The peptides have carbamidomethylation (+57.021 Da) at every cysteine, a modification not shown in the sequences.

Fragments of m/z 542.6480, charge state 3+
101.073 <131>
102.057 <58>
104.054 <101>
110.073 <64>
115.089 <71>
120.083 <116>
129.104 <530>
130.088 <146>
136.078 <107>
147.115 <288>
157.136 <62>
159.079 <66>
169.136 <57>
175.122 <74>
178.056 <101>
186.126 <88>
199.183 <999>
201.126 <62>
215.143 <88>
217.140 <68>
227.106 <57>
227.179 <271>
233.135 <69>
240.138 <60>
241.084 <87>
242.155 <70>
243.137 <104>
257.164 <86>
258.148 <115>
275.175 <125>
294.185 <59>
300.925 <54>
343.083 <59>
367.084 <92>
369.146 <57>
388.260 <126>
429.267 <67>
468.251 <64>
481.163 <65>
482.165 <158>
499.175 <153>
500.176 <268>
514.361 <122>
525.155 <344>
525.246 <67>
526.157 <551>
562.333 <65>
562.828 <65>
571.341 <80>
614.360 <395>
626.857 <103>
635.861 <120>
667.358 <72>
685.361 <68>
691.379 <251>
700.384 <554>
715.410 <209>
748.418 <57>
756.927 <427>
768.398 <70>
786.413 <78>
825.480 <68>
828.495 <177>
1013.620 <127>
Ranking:
1. IIEEQGKLTPELQK [firm]
Modified residues: none; Precursor mass error: +11.4 ppm; Matched intensity: 62%; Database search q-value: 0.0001; Organism: Carnobacterium maltaromaticum
What each peak is:
immonium Q 101.073
immonium E 102.057
y1-H2O 129.104
y1-NH3 130.088
y1 147.115
internal GK 186.126
a2 199.183
internal LT 215.143
internal PE 227.106
b2 227.179
internal LQ 242.155
internal IE 243.137
y2-H2O 257.164
y2-NH3 258.148
y2 275.175
y3 388.260
internal PELQ 468.251
y10-H2O 2+ 562.333
y10-NH3 2+ 562.828
y10 2+ 571.341
y5 614.360
y11-H2O 2+ 626.857
y11 2+ 635.861
y12-H2O 2+ 691.379
y12 2+ 700.384
y6 715.410
y13-NH3 2+ 748.418
y13 2+ 756.927
y7 828.495
y9 1013.620

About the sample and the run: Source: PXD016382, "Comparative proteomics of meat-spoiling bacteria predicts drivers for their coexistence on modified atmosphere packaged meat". The sample: material: bacterial cells; medium: meat simulation medium; time: exponential growth phase. Proteolysis: trypsin. Fragment spectra were generated by HCD and measured on Q Exactive HF-X.